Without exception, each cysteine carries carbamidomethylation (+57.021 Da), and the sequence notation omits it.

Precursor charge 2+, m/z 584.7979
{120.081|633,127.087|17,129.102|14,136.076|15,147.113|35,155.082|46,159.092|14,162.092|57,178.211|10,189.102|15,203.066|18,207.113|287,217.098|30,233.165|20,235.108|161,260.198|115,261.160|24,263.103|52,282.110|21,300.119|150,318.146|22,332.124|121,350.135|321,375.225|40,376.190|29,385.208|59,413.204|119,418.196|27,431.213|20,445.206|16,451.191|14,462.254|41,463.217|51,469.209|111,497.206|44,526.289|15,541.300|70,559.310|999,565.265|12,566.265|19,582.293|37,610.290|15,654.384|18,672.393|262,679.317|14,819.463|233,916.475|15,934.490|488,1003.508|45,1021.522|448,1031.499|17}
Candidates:
1. FSDFLPSDLK [99%]
Chemical formula: C55H81N11O17
Theoretical neutral mass: 1167.5812 Da
Bond coverage: 9 of 9
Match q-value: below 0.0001
Protein's organism: Trichoplusia ni
Precursor neutral mass: 1167.581 Da
Residues whose order the peaks leave open: none
Peak labels: F immonium = 120.081, y1-H2O = 129.102, y1 = 147.113, internal SD = 203.066, a2 = 207.113, b2-H2O = 217.098, internal FL-CO = 233.165, b2 = 235.108, y2 = 260.198, internal FL = 261.160, internal DF = 263.103, internal PSD-H2O = 282.110, internal PSD = 300.119, b3-H2O = 332.124, b3 = 350.135, y3 = 375.225, internal DFL = 376.190, internal LPSD = 413.204, y4 = 462.254, internal SDFL = 463.217, a4 = 469.209, b4 = 497.206, y5-H2O = 541.300, y5 = 559.310, a5 = 582.293, b5 = 610.290, y6-H2O = 654.384, y6 = 672.393, y7 = 819.463, y8-H2O = 916.475, y8 = 934.490, y9-H2O = 1003.508, y9 = 1021.522

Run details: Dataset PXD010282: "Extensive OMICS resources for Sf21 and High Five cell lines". Species in the dataset: Spodoptera frugiperda and Trichoplusia ni. Recorded for this sample: strain: High Five; material: cells; extract: tryptic peptides, high pH reversed-phase prefractionated; method: MaxQuant Andromeda peak list, HCD FTMS. The protease used was trypsin. Peaks come from MaxQuant's processed lists, in which most multiply charged fragments are given as 1+.